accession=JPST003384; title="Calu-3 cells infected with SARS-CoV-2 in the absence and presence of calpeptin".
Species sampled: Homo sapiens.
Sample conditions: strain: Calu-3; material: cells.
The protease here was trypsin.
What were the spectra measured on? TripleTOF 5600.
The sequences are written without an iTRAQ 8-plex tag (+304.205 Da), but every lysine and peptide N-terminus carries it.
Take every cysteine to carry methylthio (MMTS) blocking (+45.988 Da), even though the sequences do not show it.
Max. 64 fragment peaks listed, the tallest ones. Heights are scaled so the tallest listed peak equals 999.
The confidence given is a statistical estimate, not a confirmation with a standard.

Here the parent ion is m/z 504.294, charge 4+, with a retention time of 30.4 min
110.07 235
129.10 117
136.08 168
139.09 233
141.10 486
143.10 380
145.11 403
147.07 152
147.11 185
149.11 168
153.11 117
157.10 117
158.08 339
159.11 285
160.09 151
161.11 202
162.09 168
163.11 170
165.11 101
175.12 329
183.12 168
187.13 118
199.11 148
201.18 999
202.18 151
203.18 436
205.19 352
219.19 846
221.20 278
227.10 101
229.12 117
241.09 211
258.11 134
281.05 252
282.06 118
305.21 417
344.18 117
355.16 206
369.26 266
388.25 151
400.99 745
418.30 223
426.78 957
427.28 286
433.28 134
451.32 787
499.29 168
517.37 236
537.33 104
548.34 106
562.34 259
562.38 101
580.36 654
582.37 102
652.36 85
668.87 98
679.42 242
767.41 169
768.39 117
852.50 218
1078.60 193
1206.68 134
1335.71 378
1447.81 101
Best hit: KDPEQEVEK
Posterior probability: 0.99
Not ruled out: -
Modifications: only the fixed ones | Molecular formula: C67[13C]21H148N21[15N]3O28 | Explained intensity: 26% | Backbone bonds with an ion: 6 of 8 | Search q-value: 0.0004 | Source protein: Serrate RNA effector molecule homolog (SRRT, Q9BXP5) | Precursor neutral mass: 2013.147 Da | Residues whose order the peaks leave open: P3-Q5
Assigned peaks: {"y1 +K": 451.32, "y2 +E": 580.36, "y3 +V": 679.42, "b1^2 +K": 369.26, "b2^2 +D": 426.78, "b5 +PEQ": 1206.68, "b6 +E": 1335.71, "y2-18": 562.34, "int. PEQ": 355.16, "tag ion": 305.21}